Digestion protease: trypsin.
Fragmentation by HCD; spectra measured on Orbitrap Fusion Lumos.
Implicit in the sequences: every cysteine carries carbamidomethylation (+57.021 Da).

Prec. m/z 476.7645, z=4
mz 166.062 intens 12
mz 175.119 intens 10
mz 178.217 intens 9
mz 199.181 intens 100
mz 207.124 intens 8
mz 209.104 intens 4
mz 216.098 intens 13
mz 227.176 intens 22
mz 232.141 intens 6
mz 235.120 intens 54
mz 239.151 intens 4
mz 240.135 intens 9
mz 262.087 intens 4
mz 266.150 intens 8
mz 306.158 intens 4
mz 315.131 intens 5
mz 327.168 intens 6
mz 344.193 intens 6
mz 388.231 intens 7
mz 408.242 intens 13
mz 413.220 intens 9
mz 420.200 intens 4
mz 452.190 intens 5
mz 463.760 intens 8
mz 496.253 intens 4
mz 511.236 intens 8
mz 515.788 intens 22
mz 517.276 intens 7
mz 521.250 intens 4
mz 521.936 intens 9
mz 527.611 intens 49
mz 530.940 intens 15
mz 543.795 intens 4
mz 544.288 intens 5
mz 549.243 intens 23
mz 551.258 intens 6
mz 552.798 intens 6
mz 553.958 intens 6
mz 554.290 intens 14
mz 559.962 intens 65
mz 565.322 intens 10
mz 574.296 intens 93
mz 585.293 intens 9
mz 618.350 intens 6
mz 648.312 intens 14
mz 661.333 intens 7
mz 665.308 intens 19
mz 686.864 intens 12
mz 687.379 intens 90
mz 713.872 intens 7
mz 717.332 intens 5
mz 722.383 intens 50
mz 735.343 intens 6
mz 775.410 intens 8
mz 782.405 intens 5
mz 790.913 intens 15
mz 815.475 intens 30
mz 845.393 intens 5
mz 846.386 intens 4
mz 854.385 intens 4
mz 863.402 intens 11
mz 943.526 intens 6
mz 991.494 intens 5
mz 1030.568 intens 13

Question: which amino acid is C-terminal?
R, that is, arginine.

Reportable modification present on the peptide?
No modifications to list.

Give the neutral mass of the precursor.
1903.029 Da [(m/z − 1.00728) × 4].

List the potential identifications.
LLPHANEVSQKIGENVR - 0.99

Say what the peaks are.
175.119: y1+
388.231: y3+
517.276: y4+
574.296: y5+
687.379: y6+
344.193: y6++
815.475: y7+
408.242: y7++
943.526: y8+
1030.568: y9+
515.788: y9++
565.322: y10++
686.864: y12++
722.383: y13++
790.913: y14++
527.611: y14+++
559.962: y15+++
227.176: b2+
775.410: b7+
544.288: b15+++
463.760: y8-NH3++
713.872: y13-NH3++
782.405: y14-NH3++
199.181: a2+
207.124: internal PH-CO
209.104: internal HA
216.098: internal SQ
235.120: internal PH
306.158: internal PHA
315.131: internal ANE
420.200: internal PHAN
452.190: internal HANE
549.243: internal PHANE
648.312: internal PHANEV